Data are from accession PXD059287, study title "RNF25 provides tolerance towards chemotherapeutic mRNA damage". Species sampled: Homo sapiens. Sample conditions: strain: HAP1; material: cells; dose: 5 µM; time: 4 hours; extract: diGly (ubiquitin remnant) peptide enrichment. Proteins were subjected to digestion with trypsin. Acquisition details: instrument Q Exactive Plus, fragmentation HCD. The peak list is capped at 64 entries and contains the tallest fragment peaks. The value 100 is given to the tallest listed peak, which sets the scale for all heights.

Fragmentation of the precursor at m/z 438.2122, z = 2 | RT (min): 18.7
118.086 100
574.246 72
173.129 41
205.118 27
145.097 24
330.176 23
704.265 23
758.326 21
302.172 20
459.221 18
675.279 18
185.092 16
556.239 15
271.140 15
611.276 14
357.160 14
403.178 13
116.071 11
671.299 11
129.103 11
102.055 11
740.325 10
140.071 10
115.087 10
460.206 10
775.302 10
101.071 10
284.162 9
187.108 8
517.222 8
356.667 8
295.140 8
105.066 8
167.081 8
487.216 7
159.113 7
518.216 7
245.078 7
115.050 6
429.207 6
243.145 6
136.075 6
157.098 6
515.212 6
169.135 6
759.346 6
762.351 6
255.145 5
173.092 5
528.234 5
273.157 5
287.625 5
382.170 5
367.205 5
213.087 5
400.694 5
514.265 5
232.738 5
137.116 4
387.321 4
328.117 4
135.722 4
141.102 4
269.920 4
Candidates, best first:
#1 SK[GG]EDPSV - 0.95
Modifications: a diglycine remnant of ubiquitin on K2; Chemical formula: C35H58N10O16; Calculated monoisotopic mass: 874.4032 Da; Matched intensity: 52%; Bonds covered: 5 of 6; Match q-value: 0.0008; Organism: Homo sapiens; Precursor neutral mass: 874.410 Da; Residues the ladder does not order: S1-K2
Marked peaks: imm E = 102.055, y1 = 118.086, internal-PS-CO = 157.098, internal-PS-H2O = 167.081, internal-PS = 185.092, y2-H2O = 187.108, y2 = 205.118, internal-DP = 213.087, internal-ED = 245.078, y3-H2O = 284.162, b4^2 = 287.625, y3 = 302.172, b2 = 330.176, parent-H2O^2 = 429.207, b3 = 459.221, internal-K[GG]ED = 487.216, y5-H2O = 528.234, b4-H2O = 556.239, b4 = 574.246, b5 = 671.299, b6-H2O = 740.325, b6 = 758.326